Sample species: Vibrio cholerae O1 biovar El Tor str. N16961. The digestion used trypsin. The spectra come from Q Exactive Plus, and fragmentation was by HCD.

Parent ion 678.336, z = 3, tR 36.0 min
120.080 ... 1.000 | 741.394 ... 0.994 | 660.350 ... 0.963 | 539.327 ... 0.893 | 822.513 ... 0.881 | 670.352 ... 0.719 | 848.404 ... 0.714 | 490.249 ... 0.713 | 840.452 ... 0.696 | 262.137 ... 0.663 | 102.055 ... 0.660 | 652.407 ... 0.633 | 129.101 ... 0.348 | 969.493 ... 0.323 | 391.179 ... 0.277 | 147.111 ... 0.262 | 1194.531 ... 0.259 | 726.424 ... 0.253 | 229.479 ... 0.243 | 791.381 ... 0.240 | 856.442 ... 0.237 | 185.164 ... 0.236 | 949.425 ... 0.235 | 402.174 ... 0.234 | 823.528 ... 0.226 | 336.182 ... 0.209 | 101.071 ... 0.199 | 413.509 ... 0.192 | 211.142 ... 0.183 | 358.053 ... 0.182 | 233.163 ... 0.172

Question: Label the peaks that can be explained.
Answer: 147.11 (y1), 262.14 (y2), 391.18 (y3), 490.25 (y4), 660.35 (y6), 791.38 (y7), 848.40 (y8), 211.14 (b2), 670.35 (b6), 741.39 (b7), 840.45 (b8), 969.49 (b9), 129.10 (y1-H2O), 101.07 (imm(Q)), 102.06 (imm(E))

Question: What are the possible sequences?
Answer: IPLAQM[Oxidation]AVEESGMGIVEDK [high, 99%]

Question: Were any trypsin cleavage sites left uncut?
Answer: Count: 0.

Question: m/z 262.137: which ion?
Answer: At m/z 262.137: y2, corresponding to the last 2 residues (DK), charge 1+.

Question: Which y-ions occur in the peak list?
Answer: y1, y2, y3, y4, y6, y7 and y8.

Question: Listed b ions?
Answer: b2, b6, b7, b8 and b9.